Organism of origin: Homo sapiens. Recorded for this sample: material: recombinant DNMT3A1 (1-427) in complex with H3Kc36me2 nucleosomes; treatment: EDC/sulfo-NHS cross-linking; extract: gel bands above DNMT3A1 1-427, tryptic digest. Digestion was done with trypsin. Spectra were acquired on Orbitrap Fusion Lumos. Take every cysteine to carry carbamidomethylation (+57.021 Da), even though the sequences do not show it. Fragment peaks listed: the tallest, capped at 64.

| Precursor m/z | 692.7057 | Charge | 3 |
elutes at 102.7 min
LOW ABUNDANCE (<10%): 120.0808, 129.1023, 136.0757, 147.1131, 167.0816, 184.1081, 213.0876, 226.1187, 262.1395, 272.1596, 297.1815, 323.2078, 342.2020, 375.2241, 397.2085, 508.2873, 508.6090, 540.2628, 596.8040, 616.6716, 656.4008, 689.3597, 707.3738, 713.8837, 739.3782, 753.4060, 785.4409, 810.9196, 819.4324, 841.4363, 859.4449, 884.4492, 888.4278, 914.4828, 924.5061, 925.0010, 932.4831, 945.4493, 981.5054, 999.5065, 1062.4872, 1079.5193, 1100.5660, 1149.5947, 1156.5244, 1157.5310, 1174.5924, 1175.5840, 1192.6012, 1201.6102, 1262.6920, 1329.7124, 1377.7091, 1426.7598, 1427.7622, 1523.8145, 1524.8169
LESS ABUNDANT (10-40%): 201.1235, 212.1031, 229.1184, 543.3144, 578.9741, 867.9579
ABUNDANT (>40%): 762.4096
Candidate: DLLPNPPKTWEEIPALDK - firm, 99%
Formula: C96H150N22O29
Mass error: +0.7 ppm
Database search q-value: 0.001
Protein: Maltose/maltodextrin-binding periplasmic protein (malE, P0AEX9)
Position in protein: 146-163
Precursor neutral mass: 2075.095 Da
Residues the ladder does not order: D1-L2, P14-A15
Explained peaks:
mz,ion
762.4096,y13++
867.9579,y15++
201.1235,a2
229.1184,b2
543.3144,y5
212.1031,internal PN
578.9741,y15+++
819.4324,y14++
713.8837,y12++
925.0010,y16++ M+1
785.4409,y7
262.1395,y2
914.4828,y8
184.1081,internal PN-CO
342.2020,b3
1524.8169,y13 M+1
859.4449,y15-NH3++
1427.7622,y12 M+1
1426.7598,y12
656.4008,y6
1523.8145,y13
397.2085,internal PALD
753.4060,y13-H2O++
1201.6102,y10
323.2078,internal PPK
375.2241,y3
924.5061,y16++
1100.5660,y9
810.9196,y14-NH3++
147.1131,y1
129.1023,y1-H2O
616.6716,y16+++
272.1596,y5++
739.3782,internal PPKTWE
1329.7124,y11